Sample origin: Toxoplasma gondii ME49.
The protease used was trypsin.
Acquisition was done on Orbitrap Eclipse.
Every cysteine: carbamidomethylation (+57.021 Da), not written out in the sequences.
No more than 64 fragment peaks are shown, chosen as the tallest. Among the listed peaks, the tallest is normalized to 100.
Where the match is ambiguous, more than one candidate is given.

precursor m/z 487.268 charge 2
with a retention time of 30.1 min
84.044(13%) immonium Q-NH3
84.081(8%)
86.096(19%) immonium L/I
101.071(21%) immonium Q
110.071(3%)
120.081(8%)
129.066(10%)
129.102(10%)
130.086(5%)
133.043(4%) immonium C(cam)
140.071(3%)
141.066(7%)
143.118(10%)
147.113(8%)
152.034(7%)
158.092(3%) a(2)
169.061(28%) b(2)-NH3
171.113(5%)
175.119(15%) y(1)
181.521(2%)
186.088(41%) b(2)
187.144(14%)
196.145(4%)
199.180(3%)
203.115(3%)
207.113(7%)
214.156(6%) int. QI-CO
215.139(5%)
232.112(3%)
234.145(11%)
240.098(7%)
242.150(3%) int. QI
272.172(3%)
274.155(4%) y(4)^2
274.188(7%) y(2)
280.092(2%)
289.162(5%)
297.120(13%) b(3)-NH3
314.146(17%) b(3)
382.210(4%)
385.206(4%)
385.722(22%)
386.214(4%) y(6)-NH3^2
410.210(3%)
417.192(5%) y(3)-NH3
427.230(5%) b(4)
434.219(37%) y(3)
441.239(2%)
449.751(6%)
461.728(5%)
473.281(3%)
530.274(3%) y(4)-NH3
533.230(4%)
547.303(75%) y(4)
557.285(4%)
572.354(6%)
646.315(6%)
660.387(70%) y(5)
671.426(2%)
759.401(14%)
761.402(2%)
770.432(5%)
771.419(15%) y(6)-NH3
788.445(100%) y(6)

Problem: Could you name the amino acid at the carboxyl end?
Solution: Residue: arginine (R).

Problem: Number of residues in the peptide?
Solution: Residue count: 8.

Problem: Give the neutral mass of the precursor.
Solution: The expression (m/z − 1.00728) × 2 evaluates to 972.521 Da.

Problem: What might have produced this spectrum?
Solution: GQQIICVR [99%]

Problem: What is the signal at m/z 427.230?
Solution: The identity of the m/z 427.230 peak is b(4): the first 4 residues (GQQI), charge 1+.

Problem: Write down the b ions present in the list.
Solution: b2, b3 and b4.

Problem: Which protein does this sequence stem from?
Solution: Ribosomal protein RPL13A (RPL13A, A0A125YU06), residues 113 to 120.

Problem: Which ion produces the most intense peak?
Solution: The ion y(6) gives the peak at m/z 788.445; it corresponds to the last 6 residues (QIICVR), charge 1+.